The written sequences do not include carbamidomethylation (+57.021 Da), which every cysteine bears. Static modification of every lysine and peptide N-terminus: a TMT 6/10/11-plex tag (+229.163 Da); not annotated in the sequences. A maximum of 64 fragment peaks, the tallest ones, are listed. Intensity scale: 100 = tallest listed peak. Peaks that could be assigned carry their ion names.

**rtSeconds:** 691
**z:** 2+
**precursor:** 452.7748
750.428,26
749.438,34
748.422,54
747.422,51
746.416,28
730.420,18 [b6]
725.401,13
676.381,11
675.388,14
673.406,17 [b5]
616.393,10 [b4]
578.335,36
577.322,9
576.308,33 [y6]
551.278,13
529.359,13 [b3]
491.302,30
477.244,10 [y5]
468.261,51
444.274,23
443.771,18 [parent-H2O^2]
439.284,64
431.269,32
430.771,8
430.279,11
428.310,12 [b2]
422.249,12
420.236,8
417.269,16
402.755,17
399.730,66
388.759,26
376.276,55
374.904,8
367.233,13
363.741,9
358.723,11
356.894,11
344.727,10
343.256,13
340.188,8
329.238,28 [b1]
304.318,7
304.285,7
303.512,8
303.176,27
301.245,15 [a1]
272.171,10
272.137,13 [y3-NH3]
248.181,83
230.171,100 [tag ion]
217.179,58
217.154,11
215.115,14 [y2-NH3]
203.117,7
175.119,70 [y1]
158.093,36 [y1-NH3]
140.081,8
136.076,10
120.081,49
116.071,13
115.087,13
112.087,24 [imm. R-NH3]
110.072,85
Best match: VVTSGGR [almost certain]
Modifications: only the fixed ones
Formula: C35[13C]4H70N11[15N]O12
Precursor mass error: +1.1 ppm
Intensity explained: 27%
Bond coverage: 6 of 6
Protein: Trifunctional purine biosynthetic protein adenosine-3 (Gart, A6JLG8)
Protein positions: 379-385
Taxon: Rattus norvegicus
Observed mass: 903.535 Da
Residues the ladder does not order: none

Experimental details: The sample is from Rattus norvegicus. Conditions of this sample: material: adenohypophysis; multiplexed conditions: negative control and GnRH (gonadorelin) treated. Protein digestion was performed with trypsin. Instrument and fragmentation method: Q Exactive HF, HCD.